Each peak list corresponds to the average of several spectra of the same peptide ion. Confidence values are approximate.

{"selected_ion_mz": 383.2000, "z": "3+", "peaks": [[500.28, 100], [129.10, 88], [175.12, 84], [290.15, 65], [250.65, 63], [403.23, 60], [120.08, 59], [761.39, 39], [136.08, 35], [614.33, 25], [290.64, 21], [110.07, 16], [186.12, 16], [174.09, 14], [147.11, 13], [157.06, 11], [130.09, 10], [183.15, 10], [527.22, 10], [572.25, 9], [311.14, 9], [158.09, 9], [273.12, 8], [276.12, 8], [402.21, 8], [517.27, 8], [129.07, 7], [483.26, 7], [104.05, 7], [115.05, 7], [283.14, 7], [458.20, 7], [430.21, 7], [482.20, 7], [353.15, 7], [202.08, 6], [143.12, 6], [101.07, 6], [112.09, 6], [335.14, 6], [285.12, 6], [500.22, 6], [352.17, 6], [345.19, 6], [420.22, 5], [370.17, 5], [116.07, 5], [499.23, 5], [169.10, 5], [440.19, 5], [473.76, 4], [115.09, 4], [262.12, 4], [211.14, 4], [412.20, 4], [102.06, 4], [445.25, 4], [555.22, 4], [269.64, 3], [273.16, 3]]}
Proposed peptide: NSGKFNPLDR
Confidence: 99%
Modifications: none | Calculated mass: 1146.5782 Da | Share of listed intensity explained: 62% | Backbone bonds with an ion: 9 of 9 | Protein: Tol-Pal system protein TolB (tolB, P0A855) | Organism: Escherichia coli | Order taken from the database: none
Peak assignments: imm(R-NH3) = 112.09, imm(F) = 120.08, y1-NH3+ = 158.09, a2+ = 174.09, y1+ = 175.12, internal-PL-CO = 183.15, internal-GK = 186.12, b2+ = 202.08, internal-PL = 211.14, y4++ = 250.65, internal-FN = 262.12, y2-NH3+ = 273.12, internal-SGK = 273.16, y2+ = 290.15, b4-NH3+ = 370.17, y3+ = 403.23, internal-SGKF = 420.22, y7++ = 445.25, y8++ = 473.76, y4-NH3+ = 483.26, y4+ = 500.28, y9++ = 517.27, y5+ = 614.33, y6+ = 761.39

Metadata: Organism: Escherichia coli. Fragmentation mode: HCD.